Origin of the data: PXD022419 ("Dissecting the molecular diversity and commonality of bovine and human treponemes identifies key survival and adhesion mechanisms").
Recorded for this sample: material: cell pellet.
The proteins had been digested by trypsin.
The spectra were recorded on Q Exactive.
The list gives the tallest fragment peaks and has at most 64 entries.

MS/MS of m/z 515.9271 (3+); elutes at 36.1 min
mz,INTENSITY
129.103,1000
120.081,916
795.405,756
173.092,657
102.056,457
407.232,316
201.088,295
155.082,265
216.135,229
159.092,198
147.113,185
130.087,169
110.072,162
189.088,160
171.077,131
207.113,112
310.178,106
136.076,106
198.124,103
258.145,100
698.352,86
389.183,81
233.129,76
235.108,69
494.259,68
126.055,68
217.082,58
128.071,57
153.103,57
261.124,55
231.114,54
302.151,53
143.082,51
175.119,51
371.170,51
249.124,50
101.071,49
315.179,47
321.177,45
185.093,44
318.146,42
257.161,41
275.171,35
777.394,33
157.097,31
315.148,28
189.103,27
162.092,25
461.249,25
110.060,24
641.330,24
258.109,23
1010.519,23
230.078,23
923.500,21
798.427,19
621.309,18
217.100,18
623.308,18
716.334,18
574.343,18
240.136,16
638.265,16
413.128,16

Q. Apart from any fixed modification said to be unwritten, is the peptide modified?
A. The answer is no.

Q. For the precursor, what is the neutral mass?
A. With 1.00728 as the proton mass, (m/z − 1.00728) × 3 = 1544.759 Da.

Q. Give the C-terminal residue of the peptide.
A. Lysine, written K.

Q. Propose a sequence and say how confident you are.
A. AEFSTSKPGFSPYK - secure, 99%

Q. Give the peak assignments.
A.
immonium E	102.056
immonium F	120.081
y1-H2O	129.103
y1-NH3	130.087
immonium Y	136.076
y1	147.113
internal PG	155.082
internal SP-CO	157.097
internal ST-H2O	171.077
a2	173.092
internal SP	185.093
internal ST	189.088
internal SK-H2O	198.124
b2	201.088
internal FS-CO	207.113
internal SK	216.135
internal PY-CO	233.129
internal FS	235.108
internal PY	261.124
internal PGF	302.151
y2	310.178
internal PGFS	389.183
y3	407.232
y4	494.259
y5	641.330
y6	698.352
y7-H2O	777.394
y7	795.405
y8	923.500

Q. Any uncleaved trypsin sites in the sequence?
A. No missed sites.